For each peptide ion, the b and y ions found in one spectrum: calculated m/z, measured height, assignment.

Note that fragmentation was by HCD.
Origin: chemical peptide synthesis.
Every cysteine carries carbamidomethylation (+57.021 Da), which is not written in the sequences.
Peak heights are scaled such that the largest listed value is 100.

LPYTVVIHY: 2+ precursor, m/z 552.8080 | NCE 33
BEGIN PEAKS
182.081(5.4) "y1"
211.144(26.6) "b2"
319.140(100.0) "y2"
374.207(4.9) "b3"
432.224(31.8) "y3"
447.740(1.7) "y7++"
462.271(3.6) "b8++"
475.255(4.3) "b4"
496.266(96.0) "y8++"
531.293(24.1) "y4"
574.324(5.1) "b5"
630.361(25.2) "y5"
673.392(24.2) "b6"
731.409(78.9) "y6"
786.476(4.8) "b7"
894.472(61.9) "y7"
991.525(17.4) "y8"
END PEAKS

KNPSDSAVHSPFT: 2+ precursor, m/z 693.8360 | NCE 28
BEGIN PEAKS
120.066(19.4) "y1"
243.145(49.0) "b2"
267.134(16.3) "y2"
364.187(100.0) "y3"
427.230(4.7) "b4"
451.219(39.1) "y4"
468.730(18.0) "b9++"
512.246(32.2) "b10++"
542.257(15.6) "b5"
560.773(13.9) "b11++"
572.767(25.4) "y11++"
588.278(33.8) "y5"
629.789(17.9) "y12++"
687.346(8.8) "y6"
700.326(7.0) "b7"
758.383(4.2) "y7"
799.394(21.8) "b8"
845.415(12.5) "y8"
936.453(36.8) "b9"
960.442(7.2) "y9"
1023.485(64.5) "b10"
1047.474(8.3) "y10"
1144.527(79.6) "y11"
1258.570(14.1) "y12"
END PEAKS

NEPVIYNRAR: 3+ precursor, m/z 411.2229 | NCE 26
BEGIN PEAKS
175.119(1.6) "y1"
244.093(5.7) "b2"
246.156(0.3) "y2"
258.654(0.3) "y4++"
340.185(3.6) "y5++"
341.146(0.2) "b3"
396.727(13.4) "y6++"
446.262(16.7) "y7++"
494.788(100.0) "y8++"
516.300(0.3) "y4"
559.309(2.5) "y9++"
679.363(0.7) "y5"
792.448(0.7) "y6"
891.516(0.1) "y7"
END PEAKS

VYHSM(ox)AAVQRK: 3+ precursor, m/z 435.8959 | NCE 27
BEGIN PEAKS
431.272(29.4) "y3"
453.745(31.4) "y8++"
522.274(100.0) "y9++"
530.341(32.0) "y4"
601.378(16.9) "y5"
603.806(66.1) "y10++"
705.302(15.9) "b6"
END PEAKS

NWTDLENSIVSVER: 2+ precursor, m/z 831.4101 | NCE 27
BEGIN PEAKS
175.119(8.4) "y1"
301.130(83.1) "b2"
304.162(18.8) "y2"
402.177(20.0) "b3"
403.230(10.6) "y3"
490.262(62.1) "y4"
517.204(20.9) "b4"
589.330(39.8) "y5"
630.288(13.5) "b5"
681.349(1.8) "y12++"
702.414(18.3) "y6"
759.331(10.9) "b6"
774.389(6.9) "y13++"
789.446(28.4) "y7"
873.374(3.5) "b7"
903.489(61.6) "y8"
960.406(4.6) "b8"
1032.532(71.7) "y9"
1073.490(2.7) "b9"
1145.616(33.1) "y10"
1172.558(3.2) "b10"
1260.643(61.6) "y11"
1361.691(100.0) "y12"
END PEAKS